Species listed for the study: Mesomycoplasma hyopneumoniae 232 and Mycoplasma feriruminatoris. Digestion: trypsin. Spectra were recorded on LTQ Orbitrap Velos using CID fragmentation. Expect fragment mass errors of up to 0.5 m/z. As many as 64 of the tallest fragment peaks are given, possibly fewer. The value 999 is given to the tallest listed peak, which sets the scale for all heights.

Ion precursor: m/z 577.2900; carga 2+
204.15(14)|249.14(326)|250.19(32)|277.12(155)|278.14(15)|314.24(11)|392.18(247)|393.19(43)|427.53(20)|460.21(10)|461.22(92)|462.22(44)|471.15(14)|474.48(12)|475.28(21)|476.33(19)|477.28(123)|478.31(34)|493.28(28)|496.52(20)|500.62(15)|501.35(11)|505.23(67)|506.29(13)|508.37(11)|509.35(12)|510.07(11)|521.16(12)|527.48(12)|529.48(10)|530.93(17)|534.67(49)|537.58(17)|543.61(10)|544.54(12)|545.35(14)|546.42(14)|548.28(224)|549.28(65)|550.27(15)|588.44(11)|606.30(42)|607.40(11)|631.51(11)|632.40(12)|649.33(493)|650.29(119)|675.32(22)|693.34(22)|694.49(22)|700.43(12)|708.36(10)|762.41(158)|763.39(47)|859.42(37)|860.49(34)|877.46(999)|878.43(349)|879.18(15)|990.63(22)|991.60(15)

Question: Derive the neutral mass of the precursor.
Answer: Result 1152.565 Da; calc: (m/z − 1.00728) × 2.

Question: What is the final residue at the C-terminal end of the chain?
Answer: Lysine, symbol K.

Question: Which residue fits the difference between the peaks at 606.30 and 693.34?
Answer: Gap 87.04: serine (S), residue mass 87.03.

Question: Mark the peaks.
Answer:
y4+	461.22
y5+ +S	548.28
y6+ +T	649.33
y7+ +I	762.41
y8+ +D	877.46
b2+ +YI	277.12
b3+ +D	392.18
b4+ +I	505.23
b5+ +T	606.30
b6+ +S	693.34
y8-H2O+	859.42
b6-H2O+	675.32
a2+	249.14
a4+	477.28
b3+ M+1	393.19
b4+ M+1	506.29
y5+ M+1	549.28
b5+ M+1	607.40
y6+ M+1	650.29
y7+ M+1	763.39

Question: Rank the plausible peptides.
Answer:
- YIDITSGQEK (confidence 99%)